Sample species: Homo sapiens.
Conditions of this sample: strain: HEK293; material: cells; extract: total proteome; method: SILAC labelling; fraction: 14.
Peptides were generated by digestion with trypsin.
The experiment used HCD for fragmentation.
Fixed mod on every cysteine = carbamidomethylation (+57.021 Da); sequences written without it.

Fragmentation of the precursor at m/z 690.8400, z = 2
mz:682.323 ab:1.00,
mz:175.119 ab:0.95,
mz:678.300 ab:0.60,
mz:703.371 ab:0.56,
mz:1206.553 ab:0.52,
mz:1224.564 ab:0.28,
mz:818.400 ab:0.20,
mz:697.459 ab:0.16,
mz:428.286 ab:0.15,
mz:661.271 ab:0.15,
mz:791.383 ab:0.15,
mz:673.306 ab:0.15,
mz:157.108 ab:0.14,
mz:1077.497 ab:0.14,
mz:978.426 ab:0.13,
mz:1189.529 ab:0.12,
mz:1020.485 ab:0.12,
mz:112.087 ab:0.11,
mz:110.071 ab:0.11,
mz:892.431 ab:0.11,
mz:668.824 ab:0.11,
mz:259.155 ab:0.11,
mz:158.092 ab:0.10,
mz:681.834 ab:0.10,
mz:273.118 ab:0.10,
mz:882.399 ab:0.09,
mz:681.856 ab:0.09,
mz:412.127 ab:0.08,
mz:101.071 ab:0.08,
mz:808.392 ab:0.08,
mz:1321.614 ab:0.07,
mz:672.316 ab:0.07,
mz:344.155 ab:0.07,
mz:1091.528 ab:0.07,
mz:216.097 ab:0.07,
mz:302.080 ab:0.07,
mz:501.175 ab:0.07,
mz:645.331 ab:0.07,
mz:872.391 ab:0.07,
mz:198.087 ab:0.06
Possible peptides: {"RFVCDLTQADR": 0.99}
PTMs: only the fixed ones | Intensity explained: 78% | From protein: U11/U12 small nuclear ribonucleoprotein 48 kDa protein (SNRNP48, Q6IEG0) | Position in protein: 151-161 | Measured neutral mass: 1379.665 Da
Annotation:
m/z 682.323: precursor-NH3^2
m/z 175.119: y1
m/z 678.300: b5
m/z 703.371: y6
m/z 1206.553: b10
m/z 1224.564: y10
m/z 818.400: y7
m/z 661.271: b5-NH3
m/z 791.383: b6
m/z 157.108: y1-H2O
m/z 1077.497: y9
m/z 978.426: y8
m/z 1189.529: b10-NH3
m/z 1020.485: b8
m/z 112.087: imm(R-NH3)
m/z 892.431: b7
m/z 158.092: y1-NH3
m/z 681.834: precursor-H2O^2
m/z 273.118: y2-NH3
m/z 101.071: imm(Q)
m/z 344.155: y3-NH3
m/z 1091.528: b9